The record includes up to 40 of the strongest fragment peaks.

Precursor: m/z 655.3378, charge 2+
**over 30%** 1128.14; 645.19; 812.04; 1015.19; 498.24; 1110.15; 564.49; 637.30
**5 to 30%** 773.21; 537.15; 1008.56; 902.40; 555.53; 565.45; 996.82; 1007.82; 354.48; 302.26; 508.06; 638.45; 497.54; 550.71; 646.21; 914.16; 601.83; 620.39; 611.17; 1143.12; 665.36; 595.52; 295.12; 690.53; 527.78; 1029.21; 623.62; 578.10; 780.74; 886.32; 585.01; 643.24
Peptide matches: {"SVDPVFQELLY": "99%"}
Monoisotopic mass: 1308.6602 Da
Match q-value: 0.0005
Measured neutral mass: 1308.661 Da
Residues the ladder does not order: S1-D3, P4-V5, L10-Y11
Peaks accounted for:
y2 295.12
b3 302.26
b5 498.24
y4 537.15
b6 645.19
y5 665.36
b7 773.21
y6 812.04
b8 902.40
y8 1008.56
b9 1015.19

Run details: The sample was prepared from Oryza sativa. The digest was prepared with trypsin. Run on LTQ Orbitrap. The fragment scans are low resolution (about ±0.5 m/z).